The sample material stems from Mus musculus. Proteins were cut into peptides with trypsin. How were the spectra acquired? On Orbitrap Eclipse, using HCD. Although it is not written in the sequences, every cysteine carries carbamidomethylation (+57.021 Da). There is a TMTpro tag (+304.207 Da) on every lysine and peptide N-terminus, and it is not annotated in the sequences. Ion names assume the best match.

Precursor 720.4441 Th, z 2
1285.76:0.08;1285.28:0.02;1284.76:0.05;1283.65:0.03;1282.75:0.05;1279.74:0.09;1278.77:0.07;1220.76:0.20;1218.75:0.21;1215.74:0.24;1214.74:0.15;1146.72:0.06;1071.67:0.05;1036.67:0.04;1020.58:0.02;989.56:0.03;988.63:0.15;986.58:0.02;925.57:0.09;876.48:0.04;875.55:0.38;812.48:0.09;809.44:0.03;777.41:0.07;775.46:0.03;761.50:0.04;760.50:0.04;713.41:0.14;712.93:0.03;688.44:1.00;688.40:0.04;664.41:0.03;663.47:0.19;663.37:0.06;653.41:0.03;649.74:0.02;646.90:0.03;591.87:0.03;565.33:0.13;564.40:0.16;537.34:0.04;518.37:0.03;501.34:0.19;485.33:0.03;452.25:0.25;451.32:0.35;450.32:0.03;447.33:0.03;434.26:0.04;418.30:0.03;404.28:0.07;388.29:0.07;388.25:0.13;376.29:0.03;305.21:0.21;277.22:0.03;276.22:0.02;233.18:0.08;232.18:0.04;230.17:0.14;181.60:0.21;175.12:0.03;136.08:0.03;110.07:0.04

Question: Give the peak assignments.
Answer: y1+ +K (451.32) | y2+ +L (564.40) | y3+ +V (663.47) | y5+ +PD (875.55) | y6+ +L (988.63) | b1+ +M[Oxidation] (452.25) | b2+ +L (565.33) | b4+ +PD (777.41) | b5+ +V (876.48) | b6+ +L (989.56) | b2-CH4SO+ (501.34) | b4-CH4SO+ (713.41) | b5-CH4SO+ (812.48) | b6-CH4SO+ (925.57) | a2+ (537.34) | precursor-CH4SO++ (688.44) | intact tag (305.21)

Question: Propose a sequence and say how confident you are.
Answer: M[Oxidation]LPDVLK
Confidence: 95%

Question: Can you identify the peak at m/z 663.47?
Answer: m/z 663.47 represents y3+, namely the last 3 residues (VLK), charge 1+.